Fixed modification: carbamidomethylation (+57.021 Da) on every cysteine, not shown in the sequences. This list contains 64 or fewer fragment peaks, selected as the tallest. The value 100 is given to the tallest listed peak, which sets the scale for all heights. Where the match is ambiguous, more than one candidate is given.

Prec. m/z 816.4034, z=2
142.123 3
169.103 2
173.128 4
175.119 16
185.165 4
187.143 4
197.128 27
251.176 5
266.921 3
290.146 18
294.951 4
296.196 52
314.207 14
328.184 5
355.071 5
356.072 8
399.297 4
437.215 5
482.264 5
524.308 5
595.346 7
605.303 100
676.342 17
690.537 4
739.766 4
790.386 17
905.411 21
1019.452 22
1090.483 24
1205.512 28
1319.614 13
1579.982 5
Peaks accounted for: 175.119 -> y1 +R; 290.146 -> y2 +D; 437.215 -> y3 +F; 605.303 -> y5 +PA; 676.342 -> y6 +A; 790.386 -> y7 +N; 905.411 -> y8 +D; 1019.452 -> y9 +N; 1090.483 -> y10 +A; 1205.512 -> y11 +D; 314.207 -> b3 +ITV; 197.128 -> b2-H2O; 296.196 -> b3-H2O; 524.308 -> b5-H2O; 595.346 -> b6-H2O; 187.143 -> a2; 328.184 -> internal VLD
Shortlist:
1) ITVLDANDNAPAFDR (99%)
PTMs: none
Formula: C70H110N20O25
Calculated mass: 1630.7951 Da
Mass error: -1.7 ppm
Bond coverage: 11 of 14
From protein: Protocadherin alpha-4 (PCDHA4, Q9UN74)
Position in protein: 230-244
Residues the ladder does not order: I1-V3, P11-A12

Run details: Organism(s): Homo sapiens. Fragmentation mode: HCD.